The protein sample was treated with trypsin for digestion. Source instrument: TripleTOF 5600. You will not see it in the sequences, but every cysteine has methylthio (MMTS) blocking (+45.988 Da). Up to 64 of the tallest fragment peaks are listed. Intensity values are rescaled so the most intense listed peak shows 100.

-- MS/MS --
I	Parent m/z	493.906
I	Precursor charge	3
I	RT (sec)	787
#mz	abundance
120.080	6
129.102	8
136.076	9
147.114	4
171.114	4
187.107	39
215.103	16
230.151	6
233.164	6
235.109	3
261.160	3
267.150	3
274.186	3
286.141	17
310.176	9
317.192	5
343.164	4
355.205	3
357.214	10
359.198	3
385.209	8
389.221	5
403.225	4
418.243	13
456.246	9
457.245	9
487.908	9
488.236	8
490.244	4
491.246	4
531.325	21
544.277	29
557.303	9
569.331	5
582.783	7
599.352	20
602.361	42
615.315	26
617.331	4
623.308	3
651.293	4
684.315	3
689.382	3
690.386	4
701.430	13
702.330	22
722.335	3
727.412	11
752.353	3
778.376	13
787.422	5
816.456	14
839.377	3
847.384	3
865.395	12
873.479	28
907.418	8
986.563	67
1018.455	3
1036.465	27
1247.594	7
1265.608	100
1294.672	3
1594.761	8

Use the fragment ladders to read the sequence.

Precursor (3+) at m/z 493.906: neutral mass 1478.696 Da.

y ladder as read from the C-terminus, with water plus a proton (19.018) as the base:
y1 147.114: +128.096 = K
y2 310.176: +163.062 = Y
y3 457.245: +147.069 = F
y4 544.277: +87.032 = S
y5 615.315: +71.038 = A
y6 778.376: +163.061 = Y
y7 907.418: +129.042 = E
y8 1036.465: +129.047 = E
y10 1265.608: +229.143 = a gap that fits K + T (order open)
Delta mass, final y ion to intact peptide (MH+): 214.10 = a gap that fits D + V (order open)

Here is the b series, read from the N-terminus and starting from a proton (1.007):
b2 215.103: +214.096 = a gap that fits D + V (order open)
b? 702.330: +487.227 = a stretch of undetermined residues
b? 865.395: +163.065 = Y

From these steps alone: [214.096 Da][229.143 Da]EEYASFYK.

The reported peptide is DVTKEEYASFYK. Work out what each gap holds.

The gap of 214.096 is DV, calculated 214.095.
The gap of 229.143 is TK, calculated 229.143.
Total: 1478.693 Da calculated, 1478.696 Da from the precursor.

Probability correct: 0.99
Fragment annotation:
imm. F: 120.080
y1-H2O: 129.102
imm. Y: 136.076
y1: 147.114
a2: 187.107
b2: 215.103
int TK: 230.151
int YA: 235.109
y2: 310.176
y3: 457.245
int TKEE: 488.236
y4: 544.277
y9(2+): 582.783
y5: 615.315
b6-H2O: 684.315
b6: 702.330
y6: 778.376
b7-H2O: 847.384
b7: 865.395
y7: 907.418
y8-H2O: 1018.455
y8: 1036.465
y10-H2O: 1247.594
y10: 1265.608
Likely interfering peptide: IGDVALTAAR (2+, m/z 493.78): b2 171.114, b3 286.141, y3 317.192, b4 385.209, y4 418.243, b5 456.246, y5 531.325, b6 569.331, y6 602.361, y7 701.430, y8 816.456, y9 873.479